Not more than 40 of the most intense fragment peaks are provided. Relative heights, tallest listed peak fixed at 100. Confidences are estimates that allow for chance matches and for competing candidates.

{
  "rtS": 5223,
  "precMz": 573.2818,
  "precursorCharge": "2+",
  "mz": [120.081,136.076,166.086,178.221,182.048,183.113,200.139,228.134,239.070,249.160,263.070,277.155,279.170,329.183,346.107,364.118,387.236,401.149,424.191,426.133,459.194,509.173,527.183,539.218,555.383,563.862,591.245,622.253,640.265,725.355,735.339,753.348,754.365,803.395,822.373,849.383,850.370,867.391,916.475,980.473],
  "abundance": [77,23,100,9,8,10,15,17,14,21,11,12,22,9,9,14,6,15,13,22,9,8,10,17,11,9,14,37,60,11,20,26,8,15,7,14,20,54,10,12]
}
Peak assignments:
| m/z | ion |
|---|---|
| 166.086 | y1 |
| 279.170 | y2 |
| 277.155 | b2 |
| 424.191 | b3 |
| 539.218 | b4 |
| 640.265 | b5 |
| 753.348 | b6 |
| 867.391 | b7 |
| 980.473 | b8 |
| 622.253 | b5-H2O |
| 735.339 | b6-H2O |
| 803.395 | b7-CH4SO |
| 849.383 | b7-H2O |
| 850.370 | b7-NH3 |
| 916.475 | b8-CH4SO |
| 249.160 | a2 |
| 725.355 | a6 |
| 200.139 | int. LN-CO |
| 228.134 | int. LN |
| 263.070 | int. M[+15.9949]D |
| 329.183 | int. TLN |
| 346.107 | int. M[+15.9949]DT-H2O |
| 364.118 | int. M[+15.9949]DT |
| 426.133 | int. YM[+15.9949]D |
| 527.183 | int. YM[+15.9949]DT |
| 120.081 | imm F |
| 136.076 | imm Y |
Potential peptides:
#1 IYM[+15.9949]DTLNIF (confidence 99%)
PTMs: oxidation on M3 | Elemental formula: C53H80N10O16S | Precursor mass error: +1.4 ppm | Share of listed intensity explained: 84% | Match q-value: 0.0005 | Protein match: Growth hormone-inducible transmembrane protein (GHITM, Q9H3K2) | Position in protein: 322-330 | Precursor neutral mass: 1144.549 Da | Stretches of unproven order: I1-Y2

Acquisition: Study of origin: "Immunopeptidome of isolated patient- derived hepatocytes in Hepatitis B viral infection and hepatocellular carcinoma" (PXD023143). The origin of the sample is Homo sapiens. Sample conditions: extract: HLA-I bound peptides (immunoprecipitation). Digestion: none; peptides measured without protease treatment. MS/MS on Orbitrap Fusion Lumos, fragmentation by HCD.